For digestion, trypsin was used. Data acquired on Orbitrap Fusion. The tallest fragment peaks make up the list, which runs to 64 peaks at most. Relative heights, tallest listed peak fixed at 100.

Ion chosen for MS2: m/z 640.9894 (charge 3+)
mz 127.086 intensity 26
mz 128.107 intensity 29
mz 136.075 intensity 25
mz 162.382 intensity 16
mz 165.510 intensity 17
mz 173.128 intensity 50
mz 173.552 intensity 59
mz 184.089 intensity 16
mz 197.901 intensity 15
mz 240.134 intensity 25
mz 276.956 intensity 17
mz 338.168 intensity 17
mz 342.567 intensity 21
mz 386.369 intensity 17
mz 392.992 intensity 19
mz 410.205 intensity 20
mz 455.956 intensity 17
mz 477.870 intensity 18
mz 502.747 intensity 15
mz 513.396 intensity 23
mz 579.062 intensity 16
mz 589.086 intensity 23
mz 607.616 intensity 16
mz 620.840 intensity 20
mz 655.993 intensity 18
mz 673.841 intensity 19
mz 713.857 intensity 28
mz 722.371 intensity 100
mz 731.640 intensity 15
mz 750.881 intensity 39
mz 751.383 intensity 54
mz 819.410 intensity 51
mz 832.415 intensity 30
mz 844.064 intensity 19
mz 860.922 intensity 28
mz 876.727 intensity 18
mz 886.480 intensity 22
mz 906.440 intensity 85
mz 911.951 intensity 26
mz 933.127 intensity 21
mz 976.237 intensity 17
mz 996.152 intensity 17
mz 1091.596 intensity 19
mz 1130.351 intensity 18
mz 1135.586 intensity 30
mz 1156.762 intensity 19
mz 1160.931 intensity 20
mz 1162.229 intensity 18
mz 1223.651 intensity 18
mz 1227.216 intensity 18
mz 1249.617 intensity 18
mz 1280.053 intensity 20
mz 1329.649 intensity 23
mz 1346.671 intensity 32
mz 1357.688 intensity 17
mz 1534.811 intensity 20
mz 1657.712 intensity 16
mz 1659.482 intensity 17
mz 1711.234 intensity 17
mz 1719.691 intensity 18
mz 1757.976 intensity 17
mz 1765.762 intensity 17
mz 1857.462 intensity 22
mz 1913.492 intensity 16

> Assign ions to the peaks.
136.075 imm Y; 173.128 a2; 240.134 b3-H2O; 410.205 y7^2+; 673.841 b13^2+; 713.857 y13-NH3^2+; 750.881 y14^2+; 751.383 y14^2+ isotope; 819.410 y7; 832.415 y15^2+; 860.922 y16^2+; 906.440 y8; 1135.586 y10; 1249.617 y11; 1329.649 b13-NH3; 1346.671 b13

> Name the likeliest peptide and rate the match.
VTGYGPPNTKSPFSQANR
Match probability: 99%

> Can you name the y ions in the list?
y7, y8, y10, y11, y14, y15 and y16.

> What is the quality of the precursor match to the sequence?
Theoretical m/z 640.9903; mass error -1.4 ppm.